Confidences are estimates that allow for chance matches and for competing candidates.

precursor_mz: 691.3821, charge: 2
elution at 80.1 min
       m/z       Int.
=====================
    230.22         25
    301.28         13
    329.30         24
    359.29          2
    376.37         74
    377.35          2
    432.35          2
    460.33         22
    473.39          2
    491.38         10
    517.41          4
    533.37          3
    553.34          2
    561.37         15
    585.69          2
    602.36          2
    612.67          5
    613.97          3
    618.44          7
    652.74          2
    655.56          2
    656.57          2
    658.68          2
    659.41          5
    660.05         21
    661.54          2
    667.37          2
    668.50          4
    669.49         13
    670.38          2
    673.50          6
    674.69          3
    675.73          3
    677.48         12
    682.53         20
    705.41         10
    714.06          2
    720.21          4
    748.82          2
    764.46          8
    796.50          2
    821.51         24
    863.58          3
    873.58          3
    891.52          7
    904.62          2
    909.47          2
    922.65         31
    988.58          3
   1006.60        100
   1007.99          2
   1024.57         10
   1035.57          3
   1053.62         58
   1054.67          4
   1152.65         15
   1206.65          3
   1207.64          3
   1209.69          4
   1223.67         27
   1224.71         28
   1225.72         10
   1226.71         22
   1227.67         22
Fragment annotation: {"376.37": "y1 +K[TMT6plex]", "491.38": "y2 +D", "677.48": "y3 +W", "764.46": "y4 +S", "821.51": "y5 +G", "922.65": "y6 +T", "1053.62": "y7 +M", "329.30": "b1 +[TMT6plex]-V", "460.33": "b2 +M", "561.37": "b3 +T", "618.44": "b4 +G", "705.41": "b5 +S", "891.52": "b6 +W", "1006.60": "b7 +D", "359.29": "y1-NH3", "473.39": "y2-H2O", "659.41": "y3-H2O", "904.62": "y6-H2O", "1035.57": "y7-H2O", "873.58": "b6-H2O", "988.58": "b7-H2O", "301.28": "a1", "432.35": "a2", "533.37": "a3", "863.58": "a6", "682.53": "precursor-H2O++", "377.35": "y1 isotope", "1054.67": "y7 isotope"}
What it could be:
1. [TMT6plex]-VMTGSWDK[TMT6plex] | 99%
Mods: a TMT 6/10/11-plex tag on the N-terminus and a TMT 6/10/11-plex tag on K8 | Elemental formula: C56[13C]8H102N12[15N]2O17S | Mass error: +1.4 ppm | Matched intensity: 64% | Bond coverage: 7 of 7 | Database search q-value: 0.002 | Protein: mRNA export factor RAE1 (RAE1, P78406) | Position in protein: 144-151 | Organism: Homo sapiens | Termini: one end was not made by the enzyme

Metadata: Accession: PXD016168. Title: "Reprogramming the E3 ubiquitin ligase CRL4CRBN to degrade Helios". The biological material was derived from Homo sapiens. Recorded for this sample: run type: fraction series; strain: Jurkat; material: cells; health: T-cell acute lymphoblastic leukemia cell line; time: 4 hours; tmt channels: vehicle (DMSO) x3, ALV1 1 µM, ALV2 1 µM; fraction: 23. Protease used: trypsin. Note that the data were acquired on Orbitrap Fusion Lumos with CID fragmentation. The fragment scans are low resolution (about ±0.5 m/z).